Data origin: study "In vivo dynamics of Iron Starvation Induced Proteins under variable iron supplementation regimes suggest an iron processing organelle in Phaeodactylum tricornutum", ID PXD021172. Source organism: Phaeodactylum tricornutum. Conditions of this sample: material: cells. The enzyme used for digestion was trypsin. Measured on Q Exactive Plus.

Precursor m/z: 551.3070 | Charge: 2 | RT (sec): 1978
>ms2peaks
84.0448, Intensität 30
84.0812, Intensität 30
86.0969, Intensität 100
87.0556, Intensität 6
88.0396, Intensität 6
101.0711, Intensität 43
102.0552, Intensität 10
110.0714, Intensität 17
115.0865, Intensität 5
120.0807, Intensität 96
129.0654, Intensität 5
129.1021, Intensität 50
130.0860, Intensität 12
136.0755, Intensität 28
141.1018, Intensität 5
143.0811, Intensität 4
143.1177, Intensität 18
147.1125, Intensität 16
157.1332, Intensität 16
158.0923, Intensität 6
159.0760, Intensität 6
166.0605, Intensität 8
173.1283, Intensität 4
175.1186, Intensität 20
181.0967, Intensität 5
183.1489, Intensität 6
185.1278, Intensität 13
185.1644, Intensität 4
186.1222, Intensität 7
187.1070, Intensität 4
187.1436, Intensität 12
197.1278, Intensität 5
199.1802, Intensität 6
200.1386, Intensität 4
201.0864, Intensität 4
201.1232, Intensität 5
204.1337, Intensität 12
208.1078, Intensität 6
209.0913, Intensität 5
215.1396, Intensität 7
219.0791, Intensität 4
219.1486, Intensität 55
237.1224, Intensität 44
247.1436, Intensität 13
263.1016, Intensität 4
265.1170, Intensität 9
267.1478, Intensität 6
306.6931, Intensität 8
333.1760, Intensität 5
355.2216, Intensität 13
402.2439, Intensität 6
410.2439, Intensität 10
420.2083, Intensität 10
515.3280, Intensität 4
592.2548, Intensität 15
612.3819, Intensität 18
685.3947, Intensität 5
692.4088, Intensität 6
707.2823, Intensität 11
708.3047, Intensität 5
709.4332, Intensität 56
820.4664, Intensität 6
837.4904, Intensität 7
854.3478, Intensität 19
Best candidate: TYQPPLGVAR
Reliability: near certain
Precursor mass error: +1.5 ppm
Protein: Uncharacterized protein (PHATRDRAFT_50498, B7GEA4)
Protein's organism: Phaeodactylum tricornutum
Neutral mass: 1100.599 Da
Stretches of unproven order: T1-Y2, G7-A9
Matched peaks: L/I immonium at 86.0969, y7+ at 709.4332, a2+ at 237.1224, Q immonium at 101.0711, Q-NH3 immonium at 84.0448, Y immonium at 136.0755, y1+ at 175.1186, y6+ at 612.3819, y7++ at 355.2216, b2+ at 265.1170, y6++ at 306.6931, y8+ at 837.4904, y8-NH3+ at 820.4664, y4+ at 402.2439, y1-NH3+ at 158.0923, y7-NH3+ at 692.4088, y5+ at 515.3280